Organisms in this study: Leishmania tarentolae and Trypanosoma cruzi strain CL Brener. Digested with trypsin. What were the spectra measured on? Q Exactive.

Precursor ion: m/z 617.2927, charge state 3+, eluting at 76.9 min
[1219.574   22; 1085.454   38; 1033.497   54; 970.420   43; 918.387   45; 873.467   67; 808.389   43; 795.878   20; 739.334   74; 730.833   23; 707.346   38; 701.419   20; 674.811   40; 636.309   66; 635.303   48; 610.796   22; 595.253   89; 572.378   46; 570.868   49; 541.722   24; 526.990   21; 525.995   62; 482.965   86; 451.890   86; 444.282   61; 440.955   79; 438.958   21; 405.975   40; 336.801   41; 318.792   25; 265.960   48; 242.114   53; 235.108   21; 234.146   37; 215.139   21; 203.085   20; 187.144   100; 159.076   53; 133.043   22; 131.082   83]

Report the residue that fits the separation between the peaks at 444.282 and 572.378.
That is a gap of 128.096, so it matches lysine (K) (residue mass 128.095).

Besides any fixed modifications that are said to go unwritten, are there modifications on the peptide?
The answer is yes: carbamidomethylation on C8.

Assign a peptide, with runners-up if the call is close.
SATIEEWC[+57.0215]GDEKPISK
Match confidence: very strong, 99%

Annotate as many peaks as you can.
131.082: a(2)+
133.043: immonium C(cam)
159.076: b(2)+
234.146: y(2)+
242.114: b(3)-H2O+
444.282: y(4)+
572.378: y(5)+
674.811: y(11)++
701.419: y(6)+
739.334: y(12)++
795.878: y(13)++
873.467: y(8)+
1033.497: y(9)+
1219.574: y(10)+

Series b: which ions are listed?
b2.

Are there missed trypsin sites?
None were missed.

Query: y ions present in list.
y2, y4, y5, y6, y8, y9, y10, y11, y12 and y13.

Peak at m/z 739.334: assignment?
The signal at m/z 739.334 is annotated y(12)++: the last 12 residues (EEWCGDEKPISK), charge 2+.